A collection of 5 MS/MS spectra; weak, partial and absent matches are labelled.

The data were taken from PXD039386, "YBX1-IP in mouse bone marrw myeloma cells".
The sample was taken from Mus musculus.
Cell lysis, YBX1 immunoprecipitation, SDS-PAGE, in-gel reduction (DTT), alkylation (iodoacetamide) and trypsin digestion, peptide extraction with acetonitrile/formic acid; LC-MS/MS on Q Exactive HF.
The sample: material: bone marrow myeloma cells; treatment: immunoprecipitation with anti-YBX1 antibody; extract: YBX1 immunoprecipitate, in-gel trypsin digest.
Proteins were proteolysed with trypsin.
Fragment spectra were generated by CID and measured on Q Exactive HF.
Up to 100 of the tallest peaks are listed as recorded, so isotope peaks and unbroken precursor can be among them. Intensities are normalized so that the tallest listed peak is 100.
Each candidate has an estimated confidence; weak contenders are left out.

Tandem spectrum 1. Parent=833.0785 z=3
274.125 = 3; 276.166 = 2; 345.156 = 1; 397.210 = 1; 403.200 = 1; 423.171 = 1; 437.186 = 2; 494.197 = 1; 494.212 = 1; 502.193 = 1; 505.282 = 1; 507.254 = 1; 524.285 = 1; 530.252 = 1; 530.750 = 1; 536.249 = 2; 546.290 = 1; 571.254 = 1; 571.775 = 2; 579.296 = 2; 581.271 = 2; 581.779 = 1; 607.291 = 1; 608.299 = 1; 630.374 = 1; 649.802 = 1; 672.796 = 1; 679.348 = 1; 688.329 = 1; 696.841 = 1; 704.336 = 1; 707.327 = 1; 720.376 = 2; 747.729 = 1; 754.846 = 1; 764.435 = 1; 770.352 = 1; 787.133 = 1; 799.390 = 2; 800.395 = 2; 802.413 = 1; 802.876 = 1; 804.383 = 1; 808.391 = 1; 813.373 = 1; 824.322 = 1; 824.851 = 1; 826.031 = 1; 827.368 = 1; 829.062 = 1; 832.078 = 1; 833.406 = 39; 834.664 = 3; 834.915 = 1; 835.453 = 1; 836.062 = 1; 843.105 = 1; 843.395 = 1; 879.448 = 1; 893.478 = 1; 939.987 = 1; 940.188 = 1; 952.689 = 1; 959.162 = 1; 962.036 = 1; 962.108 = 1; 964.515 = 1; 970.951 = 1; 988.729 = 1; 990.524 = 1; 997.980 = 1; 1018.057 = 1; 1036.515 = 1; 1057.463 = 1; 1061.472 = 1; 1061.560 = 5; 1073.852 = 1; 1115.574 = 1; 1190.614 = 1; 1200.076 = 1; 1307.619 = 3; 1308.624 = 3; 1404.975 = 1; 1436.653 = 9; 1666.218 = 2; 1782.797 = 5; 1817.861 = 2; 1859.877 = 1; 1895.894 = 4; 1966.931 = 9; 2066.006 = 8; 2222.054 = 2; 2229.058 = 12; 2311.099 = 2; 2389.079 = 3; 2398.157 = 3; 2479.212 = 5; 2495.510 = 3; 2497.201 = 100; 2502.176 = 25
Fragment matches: 276.166: y2+, 764.435: y6+, 893.478: y7+, 964.515: y8+, 1061.560: y9+, 1190.614: y10+, 2311.099: y20+, 2398.157: y21+, 679.348: b7+, 808.391: b8+, 530.252: b10++, 1307.619: b12+, 1436.653: b13+, 802.876: b15++, 2222.054: b20+, 524.285: b6-H2O+, 571.775: b11-H2O++, 2497.201: precursor+, 530.750: b10++ isotope, 1308.624: b12+ isotope
Candidates:
- VSGQGLHEGH(+57.02)TFEPAEFIIDTR 0.25

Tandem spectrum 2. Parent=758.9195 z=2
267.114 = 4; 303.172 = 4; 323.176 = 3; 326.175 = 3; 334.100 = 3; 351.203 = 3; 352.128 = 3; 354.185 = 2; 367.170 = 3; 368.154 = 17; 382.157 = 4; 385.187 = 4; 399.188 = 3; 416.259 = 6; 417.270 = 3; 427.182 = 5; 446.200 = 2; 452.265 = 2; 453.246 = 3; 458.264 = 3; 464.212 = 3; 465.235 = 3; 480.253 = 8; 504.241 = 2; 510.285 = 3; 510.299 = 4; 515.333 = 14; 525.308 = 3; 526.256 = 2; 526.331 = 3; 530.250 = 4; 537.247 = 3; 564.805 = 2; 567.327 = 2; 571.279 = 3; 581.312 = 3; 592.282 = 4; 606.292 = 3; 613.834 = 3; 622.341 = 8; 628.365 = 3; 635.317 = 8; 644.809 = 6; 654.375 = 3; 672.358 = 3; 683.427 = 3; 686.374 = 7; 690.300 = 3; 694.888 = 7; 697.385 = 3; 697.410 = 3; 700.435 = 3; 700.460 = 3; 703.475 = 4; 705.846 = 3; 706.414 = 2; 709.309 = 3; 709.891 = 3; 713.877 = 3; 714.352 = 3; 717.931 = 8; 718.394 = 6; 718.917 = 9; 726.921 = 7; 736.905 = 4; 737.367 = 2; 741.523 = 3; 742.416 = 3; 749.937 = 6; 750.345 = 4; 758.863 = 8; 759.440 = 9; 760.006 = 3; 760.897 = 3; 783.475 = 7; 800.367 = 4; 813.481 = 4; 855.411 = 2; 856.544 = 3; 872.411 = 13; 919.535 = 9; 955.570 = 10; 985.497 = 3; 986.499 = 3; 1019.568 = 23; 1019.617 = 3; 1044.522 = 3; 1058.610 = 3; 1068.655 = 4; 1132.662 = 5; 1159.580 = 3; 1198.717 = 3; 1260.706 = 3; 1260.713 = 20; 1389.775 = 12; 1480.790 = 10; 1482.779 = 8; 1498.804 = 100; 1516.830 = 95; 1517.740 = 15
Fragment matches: 303.172: y2+, 416.259: y3+, 515.333: y4+, 700.435: y5+, 1019.568: y8+, 510.285: y8++, 1132.662: y9+, 1260.706: y10+, 694.888: y11++, 385.187: b3+, 683.427: y5-NH3+, 955.570: y8-CH4SO+, 1068.655: y9-CH4SO+, 622.341: y10-NH3++, 686.374: y11-NH3++, 367.170: b3-H2O+, 368.154: b3-NH3+, 480.253: b4-H2O+, 581.312: b5-H2O+, 800.367: b7-NH3+, 985.497: b8-NH3+, 726.921: precursor-CH4SO++, 1516.830: precursor+, 986.499: b8-NH3+ isotope
Candidates:
- QQQLTAM(+15.99)K(+57.02)VIQR 0.45
- QQQLTAM(+15.99)K(+57.02)VLQR 0.45

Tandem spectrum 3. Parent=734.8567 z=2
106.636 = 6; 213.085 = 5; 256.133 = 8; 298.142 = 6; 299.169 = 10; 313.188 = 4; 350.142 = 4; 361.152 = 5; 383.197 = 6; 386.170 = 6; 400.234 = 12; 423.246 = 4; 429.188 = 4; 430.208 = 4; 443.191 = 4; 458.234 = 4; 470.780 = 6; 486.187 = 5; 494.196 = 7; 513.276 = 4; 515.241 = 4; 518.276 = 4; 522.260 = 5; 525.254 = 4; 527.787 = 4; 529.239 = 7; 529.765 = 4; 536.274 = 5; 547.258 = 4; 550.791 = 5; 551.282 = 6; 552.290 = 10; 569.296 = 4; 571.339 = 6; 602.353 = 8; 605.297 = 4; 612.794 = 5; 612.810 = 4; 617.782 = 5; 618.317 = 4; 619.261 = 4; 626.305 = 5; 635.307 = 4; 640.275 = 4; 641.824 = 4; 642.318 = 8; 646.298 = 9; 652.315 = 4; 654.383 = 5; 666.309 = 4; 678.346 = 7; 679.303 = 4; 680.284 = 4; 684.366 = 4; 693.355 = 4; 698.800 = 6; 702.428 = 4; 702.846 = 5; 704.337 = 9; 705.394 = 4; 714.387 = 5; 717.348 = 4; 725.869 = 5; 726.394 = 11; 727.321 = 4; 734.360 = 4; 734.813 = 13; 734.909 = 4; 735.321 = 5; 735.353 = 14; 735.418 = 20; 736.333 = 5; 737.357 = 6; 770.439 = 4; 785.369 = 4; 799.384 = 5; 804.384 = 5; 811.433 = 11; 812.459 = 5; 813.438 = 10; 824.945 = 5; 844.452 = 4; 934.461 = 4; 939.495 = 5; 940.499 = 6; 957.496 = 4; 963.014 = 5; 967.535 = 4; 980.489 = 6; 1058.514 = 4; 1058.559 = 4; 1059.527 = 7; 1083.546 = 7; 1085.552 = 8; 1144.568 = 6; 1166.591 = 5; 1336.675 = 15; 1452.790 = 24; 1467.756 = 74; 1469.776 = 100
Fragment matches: 551.282: y4+, 811.433: y6+, 939.495: y7+, 1083.546: y9+, 1166.591: y10+, 386.170: b5+, 443.191: b6+, 1336.675: y12-H2O+, 640.275: b8-H2O+, 940.499: y7+ isotope
Candidates:
- GGSTT(-18.01)GSQFLEQFK 0.30

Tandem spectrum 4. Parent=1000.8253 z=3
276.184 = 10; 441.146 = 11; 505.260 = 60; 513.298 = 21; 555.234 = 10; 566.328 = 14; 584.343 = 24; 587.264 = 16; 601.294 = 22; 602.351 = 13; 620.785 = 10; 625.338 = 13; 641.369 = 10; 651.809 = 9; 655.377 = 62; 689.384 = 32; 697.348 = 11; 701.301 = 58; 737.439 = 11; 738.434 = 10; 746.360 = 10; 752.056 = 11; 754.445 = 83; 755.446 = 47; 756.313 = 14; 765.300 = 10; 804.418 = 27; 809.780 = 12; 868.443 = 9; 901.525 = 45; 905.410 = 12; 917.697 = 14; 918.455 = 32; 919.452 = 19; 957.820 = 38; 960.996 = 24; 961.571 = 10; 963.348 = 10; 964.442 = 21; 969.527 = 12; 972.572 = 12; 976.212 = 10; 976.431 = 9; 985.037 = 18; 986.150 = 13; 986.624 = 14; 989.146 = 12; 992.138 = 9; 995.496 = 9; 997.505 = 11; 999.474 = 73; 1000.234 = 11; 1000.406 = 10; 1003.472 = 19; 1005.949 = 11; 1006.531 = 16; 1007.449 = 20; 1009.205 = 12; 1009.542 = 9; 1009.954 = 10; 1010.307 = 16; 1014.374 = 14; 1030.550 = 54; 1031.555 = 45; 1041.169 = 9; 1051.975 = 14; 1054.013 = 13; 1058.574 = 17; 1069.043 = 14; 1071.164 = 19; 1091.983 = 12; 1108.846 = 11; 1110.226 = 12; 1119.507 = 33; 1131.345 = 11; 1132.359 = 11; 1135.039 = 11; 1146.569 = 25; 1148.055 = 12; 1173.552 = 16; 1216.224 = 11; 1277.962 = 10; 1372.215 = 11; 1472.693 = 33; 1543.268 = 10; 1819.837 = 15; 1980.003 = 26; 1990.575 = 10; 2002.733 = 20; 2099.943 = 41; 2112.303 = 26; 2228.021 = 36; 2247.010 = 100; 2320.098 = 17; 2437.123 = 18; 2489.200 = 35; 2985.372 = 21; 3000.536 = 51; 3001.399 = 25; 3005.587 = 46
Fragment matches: 505.260: y5+, 689.384: y7+, 804.418: y8+, 918.455: y9+, 1146.569: y11+, 2099.943: y20+, 2247.010: y21+, 1173.552: y22++, 513.298: b5+, 584.343: b6+, 655.377: b7+, 754.445: b8+, 901.525: b9+, 1472.693: y14-H2O+, 566.328: b6-H2O+, 755.446: b8+ isotope, 919.452: y9+ isotope
Candidates:
- ALQSLAAVFSSSGYQGE(+57.02)TDLNDAITEAGK 0.35

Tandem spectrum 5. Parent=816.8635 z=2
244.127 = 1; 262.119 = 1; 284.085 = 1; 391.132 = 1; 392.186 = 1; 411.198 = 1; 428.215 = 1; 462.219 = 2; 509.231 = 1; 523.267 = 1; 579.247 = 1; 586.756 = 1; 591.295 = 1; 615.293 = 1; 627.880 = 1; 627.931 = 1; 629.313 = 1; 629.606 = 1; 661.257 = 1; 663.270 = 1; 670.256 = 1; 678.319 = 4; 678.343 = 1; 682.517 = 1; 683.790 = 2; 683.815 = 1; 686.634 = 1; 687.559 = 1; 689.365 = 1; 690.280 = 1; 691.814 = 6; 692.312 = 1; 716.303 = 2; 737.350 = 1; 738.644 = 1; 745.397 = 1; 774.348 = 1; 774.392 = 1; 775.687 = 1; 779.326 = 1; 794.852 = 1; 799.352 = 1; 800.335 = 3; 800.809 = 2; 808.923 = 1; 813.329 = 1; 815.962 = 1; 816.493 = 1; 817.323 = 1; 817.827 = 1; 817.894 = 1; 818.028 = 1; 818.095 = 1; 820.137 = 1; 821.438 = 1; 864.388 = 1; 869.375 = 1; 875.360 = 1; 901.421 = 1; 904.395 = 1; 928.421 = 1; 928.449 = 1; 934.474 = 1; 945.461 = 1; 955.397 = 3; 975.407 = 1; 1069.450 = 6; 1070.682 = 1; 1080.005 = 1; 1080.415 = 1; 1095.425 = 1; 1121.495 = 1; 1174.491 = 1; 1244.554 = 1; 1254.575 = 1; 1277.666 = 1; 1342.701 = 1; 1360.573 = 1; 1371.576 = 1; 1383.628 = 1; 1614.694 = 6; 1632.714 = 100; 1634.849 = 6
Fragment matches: 462.219: y4+, 955.397: y8+, 1069.450: y9+, 691.814: y11++, 678.319: b5+, 928.421: b7+, 1371.576: b11+, 244.127: y2-H2O+, 1632.714: precursor+, 692.312: y11++ isotope
Candidates:
- SYQK(+57.02)NSYQDAEDK 0.35